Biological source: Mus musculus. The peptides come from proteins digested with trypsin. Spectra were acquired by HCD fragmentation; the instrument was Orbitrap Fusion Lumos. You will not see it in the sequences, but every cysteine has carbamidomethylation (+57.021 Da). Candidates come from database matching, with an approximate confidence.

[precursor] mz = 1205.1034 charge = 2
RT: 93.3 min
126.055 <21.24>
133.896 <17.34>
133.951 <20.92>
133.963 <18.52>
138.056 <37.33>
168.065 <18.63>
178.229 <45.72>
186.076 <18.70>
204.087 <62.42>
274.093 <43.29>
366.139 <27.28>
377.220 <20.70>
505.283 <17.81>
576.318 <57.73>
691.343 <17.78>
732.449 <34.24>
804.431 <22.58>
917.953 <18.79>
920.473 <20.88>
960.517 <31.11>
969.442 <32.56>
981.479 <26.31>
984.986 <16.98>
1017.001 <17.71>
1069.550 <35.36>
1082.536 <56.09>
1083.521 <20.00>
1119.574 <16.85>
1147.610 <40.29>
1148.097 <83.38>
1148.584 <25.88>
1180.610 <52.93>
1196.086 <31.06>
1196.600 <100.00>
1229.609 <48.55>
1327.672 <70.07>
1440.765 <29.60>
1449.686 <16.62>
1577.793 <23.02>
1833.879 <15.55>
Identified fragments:
1196.600,prec-NH3(2+)
1148.097,y(22)(2+)
1327.672,y(13)
576.318,y(6)
1082.536,b(10)
1180.610,y(12)
1229.609,b(11)
969.442,b(9)
960.517,y(10)
1196.086,prec-H2O(2+)
1440.765,y(14)
981.479,b(19)(2+)
1577.793,y(15)
804.431,y(8)
920.473,y(17)(2+)
377.220,y(3)
505.283,y(5)
691.343,y(7)
1017.001,b(20)(2+)
984.986,y(18)(2+)
1119.574,y(21)(2+)
1449.686,b(13)
1833.879,b(17)
Top hit: NGVGLEFN(deam)HLFGYGVLDAGAMVK
Estimated confidence: favoured, 65%
Also possible: N(deam)GVGLEFNHLFGYGVLDAGAMVK - outside chance, 15%
Positional isomers that this scan does not fully resolve.